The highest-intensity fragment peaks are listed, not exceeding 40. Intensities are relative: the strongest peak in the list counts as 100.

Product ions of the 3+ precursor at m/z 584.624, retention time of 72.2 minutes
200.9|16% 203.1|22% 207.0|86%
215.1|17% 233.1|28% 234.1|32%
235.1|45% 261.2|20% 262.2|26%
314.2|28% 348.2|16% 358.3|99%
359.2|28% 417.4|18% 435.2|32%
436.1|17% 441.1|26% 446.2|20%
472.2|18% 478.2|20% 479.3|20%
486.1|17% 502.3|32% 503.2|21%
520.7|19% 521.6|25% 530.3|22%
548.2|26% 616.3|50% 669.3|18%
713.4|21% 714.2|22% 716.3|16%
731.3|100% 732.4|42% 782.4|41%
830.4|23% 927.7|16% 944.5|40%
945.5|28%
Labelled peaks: [(261.2, "y3"), (358.3, "y4"), (502.3, "y6"), (616.3, "y7"), (731.3, "y8"), (830.4, "y9"), (944.5, "y11"), (235.1, "b2"), (435.2, "b4"), (548.2, "b5"), (713.4, "y8-H2O"), (530.3, "b5-H2O"), (207.0, "a2"), (359.2, "y4 isotope"), (732.4, "y8 isotope"), (945.5, "y11 isotope")]
First choice: SFAEILFGGVDNGSPGGK (99%)
Modifications: none | Chemical formula: C78H118N20O26 | Monoisotopic mass: 1750.8526 Da | Backbone bonds with an ion: 10 of 17 | Neutral mass: 1750.850 Da

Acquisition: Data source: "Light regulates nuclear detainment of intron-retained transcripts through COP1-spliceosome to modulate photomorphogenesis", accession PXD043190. Species sampled: Arabidopsis thaliana. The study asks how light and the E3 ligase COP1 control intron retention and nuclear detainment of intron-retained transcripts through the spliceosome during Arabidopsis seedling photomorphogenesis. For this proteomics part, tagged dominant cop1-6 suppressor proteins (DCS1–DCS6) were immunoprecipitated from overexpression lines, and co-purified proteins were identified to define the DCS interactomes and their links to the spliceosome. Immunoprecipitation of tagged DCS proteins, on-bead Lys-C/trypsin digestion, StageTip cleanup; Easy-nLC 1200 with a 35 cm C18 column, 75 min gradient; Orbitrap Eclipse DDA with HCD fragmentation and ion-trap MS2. Experimental condition: genotype: DCS6 overexpression (YFP tag); treatment: immunoprecipitation bait DCS6 (YFP tag). The digesting enzyme was trypsin. Which fragmentation method? HCD. Expect fragment mass errors of up to 0.5 m/z.